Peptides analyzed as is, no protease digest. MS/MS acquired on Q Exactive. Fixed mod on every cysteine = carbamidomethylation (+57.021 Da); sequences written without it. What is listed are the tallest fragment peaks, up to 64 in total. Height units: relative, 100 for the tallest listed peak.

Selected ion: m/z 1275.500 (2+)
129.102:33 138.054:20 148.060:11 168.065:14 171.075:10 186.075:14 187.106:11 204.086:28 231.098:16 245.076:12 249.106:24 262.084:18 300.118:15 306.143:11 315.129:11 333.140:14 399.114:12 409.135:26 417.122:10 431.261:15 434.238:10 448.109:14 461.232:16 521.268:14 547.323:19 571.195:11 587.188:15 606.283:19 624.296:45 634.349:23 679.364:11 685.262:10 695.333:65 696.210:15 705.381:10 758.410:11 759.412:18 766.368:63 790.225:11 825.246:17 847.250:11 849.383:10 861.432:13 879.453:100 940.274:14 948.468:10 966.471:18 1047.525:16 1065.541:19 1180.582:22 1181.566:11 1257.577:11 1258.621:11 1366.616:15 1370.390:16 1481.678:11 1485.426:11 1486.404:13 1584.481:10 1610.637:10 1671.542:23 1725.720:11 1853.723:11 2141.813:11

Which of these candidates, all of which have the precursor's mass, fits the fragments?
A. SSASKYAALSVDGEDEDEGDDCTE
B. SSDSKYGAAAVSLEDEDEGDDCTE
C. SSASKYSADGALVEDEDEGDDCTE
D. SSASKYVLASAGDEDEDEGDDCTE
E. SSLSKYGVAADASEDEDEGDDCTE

(A)

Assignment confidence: 99%
Identified fragments: y1 148.060, y2 249.106, y3 409.135, y6 696.210, y7 825.246, y8 940.274, y12 1370.390, y13 1485.426, y14 1584.481, y15 1671.542, b4 333.140, b5 461.232, b6 624.296, b7 695.333, b8 766.368, b9 879.453, b10 966.471, b11 1065.541, b12 1180.582, b14 1366.616, b15 1481.678, b17 1725.720, b21 2141.813, y2-18 231.098, b4-18 315.129, b6-18 606.283, b9-18 861.432, b10-18 948.468, b11-18 1047.525, int. SV 187.106, int. ED 245.076, int. CT 262.084, int. YAA 306.143, int. DGED 417.122, int. KYAA 434.238, int. GDDC 448.109